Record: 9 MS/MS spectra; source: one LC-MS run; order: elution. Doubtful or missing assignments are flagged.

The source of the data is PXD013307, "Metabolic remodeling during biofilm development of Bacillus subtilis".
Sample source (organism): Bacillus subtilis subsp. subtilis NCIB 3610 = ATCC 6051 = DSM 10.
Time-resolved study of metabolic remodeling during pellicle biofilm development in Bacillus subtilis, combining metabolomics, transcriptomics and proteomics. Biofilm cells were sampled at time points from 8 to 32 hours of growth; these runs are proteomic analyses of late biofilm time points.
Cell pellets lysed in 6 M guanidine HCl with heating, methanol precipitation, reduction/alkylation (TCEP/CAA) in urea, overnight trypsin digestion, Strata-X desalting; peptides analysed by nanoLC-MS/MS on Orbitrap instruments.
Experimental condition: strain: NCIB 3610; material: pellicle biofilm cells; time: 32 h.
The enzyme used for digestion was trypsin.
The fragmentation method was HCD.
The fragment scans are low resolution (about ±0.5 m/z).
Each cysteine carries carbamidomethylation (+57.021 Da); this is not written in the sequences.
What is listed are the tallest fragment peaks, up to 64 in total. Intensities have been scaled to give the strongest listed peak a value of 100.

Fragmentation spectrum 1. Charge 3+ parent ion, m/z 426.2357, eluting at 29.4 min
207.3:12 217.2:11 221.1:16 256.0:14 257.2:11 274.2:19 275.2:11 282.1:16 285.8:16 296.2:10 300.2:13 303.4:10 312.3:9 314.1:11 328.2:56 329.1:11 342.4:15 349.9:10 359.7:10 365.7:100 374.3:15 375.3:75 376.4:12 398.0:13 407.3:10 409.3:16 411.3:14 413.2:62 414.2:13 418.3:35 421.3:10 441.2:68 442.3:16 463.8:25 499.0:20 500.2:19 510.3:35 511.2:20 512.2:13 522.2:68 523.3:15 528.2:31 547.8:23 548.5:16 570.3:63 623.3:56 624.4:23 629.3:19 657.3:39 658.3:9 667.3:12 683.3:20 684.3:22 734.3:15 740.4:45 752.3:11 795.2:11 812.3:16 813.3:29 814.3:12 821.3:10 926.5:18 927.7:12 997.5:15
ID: none found

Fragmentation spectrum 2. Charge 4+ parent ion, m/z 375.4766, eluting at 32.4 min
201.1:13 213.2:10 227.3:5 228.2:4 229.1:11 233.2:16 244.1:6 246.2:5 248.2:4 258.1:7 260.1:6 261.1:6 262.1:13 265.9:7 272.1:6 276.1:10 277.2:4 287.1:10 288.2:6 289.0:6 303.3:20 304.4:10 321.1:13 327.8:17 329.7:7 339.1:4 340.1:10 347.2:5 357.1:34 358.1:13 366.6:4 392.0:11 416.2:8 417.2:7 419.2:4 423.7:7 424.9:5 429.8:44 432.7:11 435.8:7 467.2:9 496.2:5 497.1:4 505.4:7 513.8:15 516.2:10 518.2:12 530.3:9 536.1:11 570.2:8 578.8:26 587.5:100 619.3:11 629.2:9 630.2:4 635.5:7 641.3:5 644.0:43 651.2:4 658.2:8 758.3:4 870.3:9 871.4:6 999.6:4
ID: VLLFRPDQNIKR
Confidence: near certain, 98%
Runners-up: nothing close
Annotation: y2 = 303.3; y3 = 416.2; y4 = 530.3; y5(2+) = 329.7; y7 = 870.3; y7(2+) = 435.8; y8(2+) = 513.8; y9(2+) = 587.5; y9(3+) = 392.0; y10(2+) = 644.0; y10(3+) = 429.8; b2 = 213.2; y5-17 = 641.3; y7 isotope = 871.4

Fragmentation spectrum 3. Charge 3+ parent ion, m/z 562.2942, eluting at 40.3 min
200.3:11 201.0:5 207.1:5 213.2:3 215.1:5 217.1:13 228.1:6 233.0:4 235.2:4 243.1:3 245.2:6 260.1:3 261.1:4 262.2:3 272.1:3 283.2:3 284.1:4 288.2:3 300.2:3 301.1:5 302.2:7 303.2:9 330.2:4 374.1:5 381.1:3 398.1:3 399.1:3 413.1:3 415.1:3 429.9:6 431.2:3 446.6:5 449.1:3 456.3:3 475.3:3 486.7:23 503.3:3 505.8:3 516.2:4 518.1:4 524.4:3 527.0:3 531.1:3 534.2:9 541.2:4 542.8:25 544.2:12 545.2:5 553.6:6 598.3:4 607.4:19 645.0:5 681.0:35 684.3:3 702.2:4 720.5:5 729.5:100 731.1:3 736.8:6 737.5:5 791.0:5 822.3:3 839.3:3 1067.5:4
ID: NLPFEPERGEILDR
Confidence: near certain, 98%
Runners-up: nothing close
Annotation: y4 = 516.2; y7(2+) = 429.9; y9(2+) = 542.8; y10(2+) = 607.4; y11(2+) = 681.0; y12(2+) = 729.5; y12(3+) = 486.7; b2 = 228.1; a2 = 200.3; y9-18(2+) or y9-17(2+) = 534.2

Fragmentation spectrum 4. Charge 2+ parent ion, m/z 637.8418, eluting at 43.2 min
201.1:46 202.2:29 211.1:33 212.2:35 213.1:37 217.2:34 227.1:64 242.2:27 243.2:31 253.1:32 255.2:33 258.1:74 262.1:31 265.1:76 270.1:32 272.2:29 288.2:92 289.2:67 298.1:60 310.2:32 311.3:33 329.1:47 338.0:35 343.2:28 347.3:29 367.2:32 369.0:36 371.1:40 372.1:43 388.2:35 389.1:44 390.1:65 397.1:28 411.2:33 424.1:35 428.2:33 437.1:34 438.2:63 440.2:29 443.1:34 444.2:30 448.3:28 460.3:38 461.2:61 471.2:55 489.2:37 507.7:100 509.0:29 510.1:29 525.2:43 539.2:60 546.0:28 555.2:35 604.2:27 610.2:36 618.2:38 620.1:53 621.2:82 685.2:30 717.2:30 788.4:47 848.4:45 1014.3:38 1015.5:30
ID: no peptide assigned

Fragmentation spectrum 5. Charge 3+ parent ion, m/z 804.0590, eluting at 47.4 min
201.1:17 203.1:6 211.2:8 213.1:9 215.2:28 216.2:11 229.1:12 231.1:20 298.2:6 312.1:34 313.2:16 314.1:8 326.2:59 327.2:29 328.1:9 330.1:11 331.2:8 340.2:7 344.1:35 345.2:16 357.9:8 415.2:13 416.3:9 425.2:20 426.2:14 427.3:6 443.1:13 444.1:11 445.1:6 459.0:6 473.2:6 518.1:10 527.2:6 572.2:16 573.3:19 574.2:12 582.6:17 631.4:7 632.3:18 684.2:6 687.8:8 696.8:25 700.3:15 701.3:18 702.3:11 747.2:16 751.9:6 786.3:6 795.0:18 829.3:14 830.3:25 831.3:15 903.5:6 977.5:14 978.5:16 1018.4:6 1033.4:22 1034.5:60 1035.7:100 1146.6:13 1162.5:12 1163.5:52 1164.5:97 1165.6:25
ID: MVNACITQTDENTAIRLCATK
Confidence: likely, 70%
Runners-up: nothing close
Annotation: y12(2+) = 696.8; y13(2+) = 747.2; b2 = 231.1; b11(2+) = 632.3; b2-18 = 213.1; a2 = 203.1; y9 or y18(2+) = 1033.4

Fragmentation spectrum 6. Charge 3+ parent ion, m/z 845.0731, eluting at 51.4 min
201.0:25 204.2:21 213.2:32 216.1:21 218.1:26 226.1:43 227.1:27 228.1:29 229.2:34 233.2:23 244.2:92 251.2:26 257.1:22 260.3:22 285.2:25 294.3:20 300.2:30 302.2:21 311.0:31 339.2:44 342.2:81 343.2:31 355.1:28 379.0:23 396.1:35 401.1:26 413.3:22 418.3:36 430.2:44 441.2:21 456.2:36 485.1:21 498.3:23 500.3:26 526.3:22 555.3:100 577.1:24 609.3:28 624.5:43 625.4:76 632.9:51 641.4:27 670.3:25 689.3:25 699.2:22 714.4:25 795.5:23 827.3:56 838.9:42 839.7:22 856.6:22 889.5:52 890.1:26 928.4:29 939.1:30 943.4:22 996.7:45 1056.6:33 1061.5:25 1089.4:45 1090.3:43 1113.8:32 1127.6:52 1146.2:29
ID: not identified

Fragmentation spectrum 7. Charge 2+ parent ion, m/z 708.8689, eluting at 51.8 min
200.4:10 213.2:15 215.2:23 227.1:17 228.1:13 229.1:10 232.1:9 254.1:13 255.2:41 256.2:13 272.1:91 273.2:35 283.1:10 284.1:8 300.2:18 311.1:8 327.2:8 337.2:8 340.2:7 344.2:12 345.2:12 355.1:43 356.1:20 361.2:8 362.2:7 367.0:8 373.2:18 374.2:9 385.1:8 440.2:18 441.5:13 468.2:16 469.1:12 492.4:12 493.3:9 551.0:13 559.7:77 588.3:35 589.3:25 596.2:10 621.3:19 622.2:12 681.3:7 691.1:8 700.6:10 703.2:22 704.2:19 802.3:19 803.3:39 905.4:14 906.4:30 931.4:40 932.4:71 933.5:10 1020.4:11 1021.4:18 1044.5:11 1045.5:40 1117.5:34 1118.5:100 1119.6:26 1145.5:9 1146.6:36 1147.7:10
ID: unidentified

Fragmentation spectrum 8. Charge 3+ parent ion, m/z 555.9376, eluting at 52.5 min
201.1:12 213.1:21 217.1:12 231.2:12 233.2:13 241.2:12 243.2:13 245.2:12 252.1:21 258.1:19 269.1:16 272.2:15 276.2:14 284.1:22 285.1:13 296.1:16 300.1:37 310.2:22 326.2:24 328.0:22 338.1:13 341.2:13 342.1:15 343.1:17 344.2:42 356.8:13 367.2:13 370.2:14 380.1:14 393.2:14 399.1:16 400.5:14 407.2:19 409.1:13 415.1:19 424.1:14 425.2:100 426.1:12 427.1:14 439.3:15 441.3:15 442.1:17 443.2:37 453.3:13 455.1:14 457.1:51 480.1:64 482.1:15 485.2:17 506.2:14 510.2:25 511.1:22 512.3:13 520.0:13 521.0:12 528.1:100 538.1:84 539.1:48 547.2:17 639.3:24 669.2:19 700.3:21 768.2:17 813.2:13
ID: GSMLWDYLTTVDHK
Confidence: toss-up, 55%
Runners-up: nothing close
Annotation: y2 = 284.1; y3 = 399.1; y5(2+) = 300.1; y6 = 700.3; y7(2+) = 407.2; y10(2+) = 639.3; b3 = 276.2; b3-18 = 258.1

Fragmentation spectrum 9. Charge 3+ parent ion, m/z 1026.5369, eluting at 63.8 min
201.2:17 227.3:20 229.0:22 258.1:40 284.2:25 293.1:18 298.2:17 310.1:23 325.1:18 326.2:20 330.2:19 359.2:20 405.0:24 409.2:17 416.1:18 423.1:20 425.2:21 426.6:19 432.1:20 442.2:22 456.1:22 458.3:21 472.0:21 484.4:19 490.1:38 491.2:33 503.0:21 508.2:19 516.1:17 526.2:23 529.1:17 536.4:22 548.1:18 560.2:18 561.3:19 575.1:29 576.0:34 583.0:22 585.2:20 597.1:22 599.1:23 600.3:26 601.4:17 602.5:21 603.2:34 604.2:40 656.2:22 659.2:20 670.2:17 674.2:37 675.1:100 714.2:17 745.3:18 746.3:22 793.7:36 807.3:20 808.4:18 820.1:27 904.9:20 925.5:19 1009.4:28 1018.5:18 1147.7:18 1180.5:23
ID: no confident match